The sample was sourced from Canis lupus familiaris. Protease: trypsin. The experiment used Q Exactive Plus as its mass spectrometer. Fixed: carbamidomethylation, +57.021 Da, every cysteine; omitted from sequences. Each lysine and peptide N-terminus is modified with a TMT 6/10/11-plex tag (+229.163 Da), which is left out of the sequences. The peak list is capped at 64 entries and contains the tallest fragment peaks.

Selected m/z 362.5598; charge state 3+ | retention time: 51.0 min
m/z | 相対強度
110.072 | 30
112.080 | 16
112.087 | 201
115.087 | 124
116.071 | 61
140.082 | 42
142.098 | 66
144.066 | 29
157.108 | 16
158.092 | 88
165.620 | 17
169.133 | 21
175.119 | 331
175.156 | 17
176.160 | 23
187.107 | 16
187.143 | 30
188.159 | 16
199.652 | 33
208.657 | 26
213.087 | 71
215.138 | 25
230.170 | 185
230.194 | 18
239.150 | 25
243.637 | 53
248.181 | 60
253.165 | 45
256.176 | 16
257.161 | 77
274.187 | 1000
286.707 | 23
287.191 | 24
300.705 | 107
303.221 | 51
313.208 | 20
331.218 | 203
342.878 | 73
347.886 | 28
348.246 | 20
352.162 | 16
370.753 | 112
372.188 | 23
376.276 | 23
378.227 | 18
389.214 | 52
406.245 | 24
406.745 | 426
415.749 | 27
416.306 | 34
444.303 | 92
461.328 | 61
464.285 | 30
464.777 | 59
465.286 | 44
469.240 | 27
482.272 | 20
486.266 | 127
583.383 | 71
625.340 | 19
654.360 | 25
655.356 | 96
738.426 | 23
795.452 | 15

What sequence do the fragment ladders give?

The precursor, m/z 362.5598 with charge state 3+, has neutral mass 1084.658 Da.

From the C-terminus, the y series, with water plus one proton (19.018) as its origin:
y1 175.119: +156.101 = R
y2 274.187: +99.068 = V
y3 389.214: +115.027 = D
y4 486.266: +97.052 = P
Delta (MH+ - last y): 599.40 = a gap of unknown composition

The b-ion series, read from the N-terminus, with a start of 1.007 (one proton):
b1 331.218: +330.211 = T with the terminal +229.16
b2 444.303: +113.085 = L/I

The complement of y 486.266 lies 156.10 from b 444.303: R

Answer: the peptide is TIRPDVR, with calculated mass 1084.656 Da. The mass differences alone cannot distinguish L from I.

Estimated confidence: 0.99
Fragment matches: {"immonium R-NH3": 112.087, "y1-H2O": 157.108, "y1-NH3": 158.092, "y1": 175.119, "internal-PD": 213.087, "cleaved tag": 230.170, "y4^2+": 243.637, "y2-H2O": 256.176, "y2-NH3": 257.161, "y2": 274.187, "b3^2+": 300.705, "a1": 303.221, "b1": 331.218, "y3-NH3": 372.188, "y6^2+": 378.227, "y3": 389.214, "b5^2+": 406.745, "a2": 416.306, "b2": 444.303, "y4-NH3": 469.240, "internal-IRPD": 482.272, "y4": 486.266, "y5-NH3": 625.340, "y6-NH3": 738.426, "b5-NH3": 795.452}